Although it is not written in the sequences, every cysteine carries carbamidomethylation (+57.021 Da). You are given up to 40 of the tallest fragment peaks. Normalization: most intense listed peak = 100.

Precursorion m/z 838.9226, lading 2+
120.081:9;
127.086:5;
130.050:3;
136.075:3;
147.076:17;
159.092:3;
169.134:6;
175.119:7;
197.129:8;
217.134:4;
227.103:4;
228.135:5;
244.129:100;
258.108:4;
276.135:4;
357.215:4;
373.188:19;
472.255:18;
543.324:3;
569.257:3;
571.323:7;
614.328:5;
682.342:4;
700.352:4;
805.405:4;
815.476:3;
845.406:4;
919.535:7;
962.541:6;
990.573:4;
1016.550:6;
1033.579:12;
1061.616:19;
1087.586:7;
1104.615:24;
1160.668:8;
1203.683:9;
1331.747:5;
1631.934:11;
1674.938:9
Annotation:
- 147.076: y1 +Q
- 244.129: y2 +P
- 357.215: y3 +L
- 700.352: b6
- 130.050: y1-NH3
- 227.103: y2-NH3
- 569.257: b5-H2O
- 682.342: b6-H2O
- 845.406: b7-H2O
- 258.108: AGE internal
- 136.075: immonium Y
Leading candidate: ETVQELYAGESLLPQ - 0.90
Modified residues: none
Theoretical neutral mass: 1675.8305 Da
Matched intensity: 39%
From protein: Diaminopimelate decarboxylase (lysA, P19572)
Taxon: Pseudomonas aeruginosa
Residues the ladder does not order: E1-L6, Y7-L12

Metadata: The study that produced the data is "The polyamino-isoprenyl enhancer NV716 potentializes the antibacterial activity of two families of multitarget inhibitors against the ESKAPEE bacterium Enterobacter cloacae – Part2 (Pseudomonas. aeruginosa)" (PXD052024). The sample originates from Pseudomonas aeruginosa BWHPSA046. Sample details: strain: PAO1; material: total cell lysate; extract: streptavidin enrichment of desthiobiotin-clicked proteins. Digest: trypsin. For these measurements the instrument was Q Exactive Plus. Peaks come from MaxQuant's processed lists, in which most multiply charged fragments are given as 1+.